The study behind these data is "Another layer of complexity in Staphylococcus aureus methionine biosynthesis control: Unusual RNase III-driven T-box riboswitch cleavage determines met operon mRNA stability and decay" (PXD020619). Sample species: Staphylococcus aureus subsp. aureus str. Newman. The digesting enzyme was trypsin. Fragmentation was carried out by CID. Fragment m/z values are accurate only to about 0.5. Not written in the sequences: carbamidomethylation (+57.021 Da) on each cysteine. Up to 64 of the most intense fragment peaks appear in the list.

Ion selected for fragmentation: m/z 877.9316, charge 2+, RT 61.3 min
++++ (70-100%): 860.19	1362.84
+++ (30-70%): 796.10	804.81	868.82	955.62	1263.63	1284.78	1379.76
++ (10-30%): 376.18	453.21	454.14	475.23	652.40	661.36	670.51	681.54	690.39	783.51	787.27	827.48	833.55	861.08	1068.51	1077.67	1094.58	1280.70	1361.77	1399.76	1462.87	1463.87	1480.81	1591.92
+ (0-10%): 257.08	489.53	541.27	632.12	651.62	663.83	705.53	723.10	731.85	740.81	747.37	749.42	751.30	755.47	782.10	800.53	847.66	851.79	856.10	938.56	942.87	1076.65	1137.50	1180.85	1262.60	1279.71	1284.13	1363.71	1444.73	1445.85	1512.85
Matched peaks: 376.18 (y3 +TQQ) | 475.23 (y4 +V) | 661.36 (y6 +GE) | 827.48 (y7 +R[Label:13C(6)15N(4)]) | 955.62 (y8 +Q) | 1068.51 (y9 +I) | 1284.78 (y11 +SE) | 1399.76 (y12 +D) | 1512.85 (y13 +L) | 800.53 (b7) | 1094.58 (b9 +QR[Label:13C(6)15N(4)]) | 1280.70 (b11 +GE) | 1379.76 (b12 +V) | 690.39 (b12 2+) | 1480.81 (b13 +T) | 938.56 (y8-NH3) | 453.21 (b4-H2O) | 541.27 (b5-NH3) | 783.51 (b7-NH3) | 1076.65 (b9-H2O) | 1077.67 (b9-NH3) | 1262.60 (b11-H2O) | 1263.63 (b11-NH3) | 1361.77 (b12-H2O) | 1462.87 (b13-H2O) | 1591.92 (b14-NH3) | 796.10 (b14-H2O 2+) | 868.82 (p-H2O 2+)
Possible identities:
- QNLDSEIQR[Label:13C(6)15N(4)]GEVTQQ	99%
Modified residues: a heavy SILAC label on R9 | Molecular formula: C64[13C]6H117N19[15N]4O29 | Theoretical neutral mass: 1753.8470 Da | Explained intensity: 55% | From protein: Uncharacterized protein (NWMN_2484, A0A0H3KJ09) | Measured neutral mass: 1753.849 Da